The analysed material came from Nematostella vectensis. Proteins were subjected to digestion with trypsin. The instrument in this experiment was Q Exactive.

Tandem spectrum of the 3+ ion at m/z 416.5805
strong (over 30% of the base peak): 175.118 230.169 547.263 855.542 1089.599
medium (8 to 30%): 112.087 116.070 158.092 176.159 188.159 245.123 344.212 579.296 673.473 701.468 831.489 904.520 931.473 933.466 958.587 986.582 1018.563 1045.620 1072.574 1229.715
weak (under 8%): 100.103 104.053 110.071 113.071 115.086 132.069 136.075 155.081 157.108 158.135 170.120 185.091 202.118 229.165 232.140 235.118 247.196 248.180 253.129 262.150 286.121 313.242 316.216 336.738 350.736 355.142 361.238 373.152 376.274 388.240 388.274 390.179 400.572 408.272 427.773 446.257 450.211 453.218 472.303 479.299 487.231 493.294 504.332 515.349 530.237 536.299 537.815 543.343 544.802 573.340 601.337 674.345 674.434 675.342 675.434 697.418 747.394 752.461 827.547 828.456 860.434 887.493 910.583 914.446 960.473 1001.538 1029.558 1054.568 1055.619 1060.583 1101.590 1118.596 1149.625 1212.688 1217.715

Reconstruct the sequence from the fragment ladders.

Precursor neutral mass is 1246.720 Da (m/z 416.5805, charge state 3+).

y ions in order from the C-terminus, measured from water plus a proton (19.018):
y1 175.118: +156.100 = R
y2 262.150: +87.032 = S
y4 450.211: +188.061 = a gap (could be G + M, or S + T, in either order)
y5 547.263: +97.052 = P
y6 904.520: +357.257 = K(+229.16)
Remainder from the last y ion to MH+: 343.21 = N with the terminal +229.16

b fragments, read from the N-terminus, starting with one proton (1.007):
b1 344.212: +343.205 = N with the terminal +229.16
b2 701.468: +357.256 = K(+229.16)
b4 855.542: +154.074 = a gap (could be G + P, in either order)
b5 986.582: +131.040 = M
End of the b ladder to MH+ - H2O: 243.13 = a gap (could be R + S, in either order)

Joining the ladders at b 855.542 and y 450.211: 57.02 = G

The matched peptide reads (tmt)-NK(tmt)PGMSR and has a calculated mass of 1246.722 Da.

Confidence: almost certain, 99%
Fragment matches: 104.05 (Imm-M), 112.09 (Imm-R-NH3), 157.11 (y1-H2O), 158.09 (y1-NH3), 175.12 (y1), 230.17 (cleaved tag), 245.12 (y2-NH3), 262.15 (y2), 286.12 (internal PGM), 316.22 (a1), 344.21 (b1), 373.15 (internal PGMS), 450.21 (y4), 530.24 (y5-NH3), 547.26 (y5), 673.47 (a2), 701.47 (b2), 827.55 (a4), 855.54 (b4), 887.49 (y6-NH3), 904.52 (y6), 958.59 (a5), 986.58 (b5)